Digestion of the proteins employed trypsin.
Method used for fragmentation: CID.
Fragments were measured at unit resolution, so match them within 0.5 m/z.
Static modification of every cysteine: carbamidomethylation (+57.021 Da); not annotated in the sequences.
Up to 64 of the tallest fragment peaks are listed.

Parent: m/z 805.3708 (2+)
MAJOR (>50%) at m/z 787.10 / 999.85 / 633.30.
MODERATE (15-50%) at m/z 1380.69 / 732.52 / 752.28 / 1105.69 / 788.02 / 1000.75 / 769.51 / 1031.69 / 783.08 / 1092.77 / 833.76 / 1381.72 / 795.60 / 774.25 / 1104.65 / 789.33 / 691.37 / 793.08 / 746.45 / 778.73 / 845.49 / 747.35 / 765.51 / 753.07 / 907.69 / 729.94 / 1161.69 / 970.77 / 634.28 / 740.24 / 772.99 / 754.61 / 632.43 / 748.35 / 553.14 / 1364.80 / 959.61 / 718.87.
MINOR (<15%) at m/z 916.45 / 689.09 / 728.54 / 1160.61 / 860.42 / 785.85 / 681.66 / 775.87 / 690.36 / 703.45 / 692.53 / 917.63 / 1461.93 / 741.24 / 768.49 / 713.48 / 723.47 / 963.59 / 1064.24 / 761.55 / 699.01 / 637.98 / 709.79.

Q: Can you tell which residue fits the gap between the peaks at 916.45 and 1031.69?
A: The step is 115.24; aspartate (D) has residue mass 115.03 and matches it.

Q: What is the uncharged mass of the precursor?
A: 1608.727 Da, the result of (m/z minus 1.00728) times 2.

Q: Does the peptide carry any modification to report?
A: No reportable modification.

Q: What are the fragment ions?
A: 633.30 is y6, 732.52 is y7 +V, 845.49 is y8 +L, 916.45 is y9 +A, 1031.69 is y10 +D, 1160.61 is y11 +E, 1380.69 is y13 +GY, 860.42 is b8-H2O, 634.28 is y6 M+1, 1381.72 is y13 M+1

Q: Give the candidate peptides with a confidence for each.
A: TQGYEDALVNAEGDK
Reliability: confident, 99%

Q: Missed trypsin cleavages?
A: No site was missed.

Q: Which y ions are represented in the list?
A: y6, y7, y8, y9, y10, y11 and y13.

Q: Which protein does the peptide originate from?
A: Stage III sporulation protein AH (spoIIIAH, P49785), residues 164 to 178.

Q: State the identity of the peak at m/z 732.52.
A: The identity of the m/z 732.52 peak is y7: the last 7 residues (VNAEGDK), charge 1+.